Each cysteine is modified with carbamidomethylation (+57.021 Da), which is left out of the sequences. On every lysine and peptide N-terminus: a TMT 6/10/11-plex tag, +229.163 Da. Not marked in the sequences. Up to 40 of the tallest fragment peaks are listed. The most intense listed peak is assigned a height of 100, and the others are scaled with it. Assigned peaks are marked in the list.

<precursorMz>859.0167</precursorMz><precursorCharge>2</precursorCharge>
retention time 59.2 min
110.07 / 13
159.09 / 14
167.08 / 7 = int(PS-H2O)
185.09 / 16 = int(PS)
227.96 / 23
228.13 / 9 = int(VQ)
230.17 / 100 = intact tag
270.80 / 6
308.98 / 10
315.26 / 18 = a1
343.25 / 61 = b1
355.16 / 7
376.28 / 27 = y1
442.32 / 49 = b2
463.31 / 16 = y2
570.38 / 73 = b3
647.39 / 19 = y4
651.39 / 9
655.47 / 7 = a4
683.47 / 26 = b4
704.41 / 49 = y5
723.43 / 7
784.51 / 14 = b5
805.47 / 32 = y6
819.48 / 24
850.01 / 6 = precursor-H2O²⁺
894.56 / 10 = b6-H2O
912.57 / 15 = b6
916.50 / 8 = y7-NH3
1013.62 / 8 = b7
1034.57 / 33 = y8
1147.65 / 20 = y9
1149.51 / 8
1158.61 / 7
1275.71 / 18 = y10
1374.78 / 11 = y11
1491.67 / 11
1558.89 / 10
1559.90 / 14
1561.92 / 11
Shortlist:
1. LVQITQTGPSSK, 99%
Modifications: only the fixed ones
Elemental formula: C70[13C]8H135N17[15N]2O23
Calculated monoisotopic mass: 1716.0187 Da
Precursor error: +0.1 ppm
Cleavages seen: 10 of 11
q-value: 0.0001
From protein: Protein lethal(2)essential for life (l(2)efl, P82147)
Position in protein: 164-175
Species: Drosophila melanogaster
Neutral mass: 1716.019 Da
Residues the ladder does not order: P9-S10

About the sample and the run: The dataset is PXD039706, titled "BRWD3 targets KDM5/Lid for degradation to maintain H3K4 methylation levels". Biological source: Drosophila melanogaster. Sample conditions: material: embryos; time: 18-24 h after egg laying; extract: anti-HA immunoprecipitation; mixed conditions: BRWD3-HA IP and Oregon-R control IP, 3 replicates each. Protein digestion was performed with trypsin. For these measurements the instrument was Orbitrap Fusion and fragmentation was done by HCD.